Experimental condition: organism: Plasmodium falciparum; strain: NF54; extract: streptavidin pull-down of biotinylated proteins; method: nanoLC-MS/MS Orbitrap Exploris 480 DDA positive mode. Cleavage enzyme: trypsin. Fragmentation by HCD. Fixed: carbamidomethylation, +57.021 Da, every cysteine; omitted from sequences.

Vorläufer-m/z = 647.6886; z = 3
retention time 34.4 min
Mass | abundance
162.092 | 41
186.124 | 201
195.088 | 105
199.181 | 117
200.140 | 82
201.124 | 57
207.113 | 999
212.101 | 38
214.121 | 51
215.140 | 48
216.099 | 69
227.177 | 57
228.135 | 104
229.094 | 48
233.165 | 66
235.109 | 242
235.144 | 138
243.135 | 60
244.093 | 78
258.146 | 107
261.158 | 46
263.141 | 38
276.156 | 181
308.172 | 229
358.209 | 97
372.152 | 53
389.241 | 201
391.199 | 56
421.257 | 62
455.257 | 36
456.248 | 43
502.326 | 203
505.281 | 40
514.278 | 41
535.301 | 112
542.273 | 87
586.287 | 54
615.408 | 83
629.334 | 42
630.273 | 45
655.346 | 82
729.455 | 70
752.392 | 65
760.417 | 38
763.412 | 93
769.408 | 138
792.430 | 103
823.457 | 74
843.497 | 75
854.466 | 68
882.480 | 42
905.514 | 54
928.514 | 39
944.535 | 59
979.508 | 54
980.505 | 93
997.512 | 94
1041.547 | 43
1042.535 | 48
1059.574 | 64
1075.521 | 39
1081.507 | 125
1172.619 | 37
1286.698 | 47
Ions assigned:
276.156  y2
389.241  y3
502.326  y4
615.408  y5
729.455  y6
843.497  y7
944.535  y8
1059.574  y9
1286.698  y11
235.109  b2
542.273  b5
769.408  b7
882.480  b8
997.512  b9
258.146  y2-H2O
1041.547  y9-H2O
1042.535  y9-NH3
760.417  y13-NH3²⁺
979.508  b9-H2O
207.113  a2
514.278  a5
195.088  internal GH
199.181  internal II-CO
200.140  internal IN-CO
215.140  internal IE-CO
216.099  internal TN
227.177  internal II
228.135  internal IN
229.094  internal NN
233.165  internal FI-CO
243.135  internal IE
261.158  internal FI
308.172  internal IGH
421.257  internal IGHI
456.248  internal INLD
Likeliest peptide: SFIGHINLDTNNIIIEK, probability 99%
Modified residues: none; Calculated monoisotopic mass: 1940.0367 Da; Precursor error: +3.7 ppm; Explained intensity: 66%; Bonds covered: 12 of 16; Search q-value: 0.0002; Observed mass: 1940.044 Da; Order not fixed by the main ion series: S1-F2, I3-H5, E16-K17